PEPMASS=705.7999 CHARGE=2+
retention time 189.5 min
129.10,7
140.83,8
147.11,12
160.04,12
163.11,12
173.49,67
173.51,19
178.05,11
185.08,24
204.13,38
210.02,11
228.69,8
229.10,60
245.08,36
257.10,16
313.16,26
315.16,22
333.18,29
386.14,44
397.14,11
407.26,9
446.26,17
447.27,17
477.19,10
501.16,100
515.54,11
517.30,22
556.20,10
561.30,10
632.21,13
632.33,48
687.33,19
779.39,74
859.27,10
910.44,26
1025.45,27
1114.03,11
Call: C(pyrocam)LEDMFDALEGK
Confidence: favoured, 75%
Measured neutral mass: 1409.585 Da
Interpreted peaks: 501.16 -> b4, 779.39 -> y7, 229.10 -> a2, 632.33 -> y6, 386.14 -> b3, 204.13 -> y2, 245.08 -> internal ED, 333.18 -> y3, 1025.45 -> y9, 910.44 -> y8, 315.16 -> y3-H2O, 517.30 -> y5, 446.26 -> y4, 257.10 -> b2, 632.21 -> b5, 147.11 -> y1, 129.10 -> y1-H2O

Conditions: Sample from Mus musculus. Proteolytic enzyme: trypsin. The measurements used Orbitrap Fusion Lumos as the mass spectrometer and HCD for fragmentation.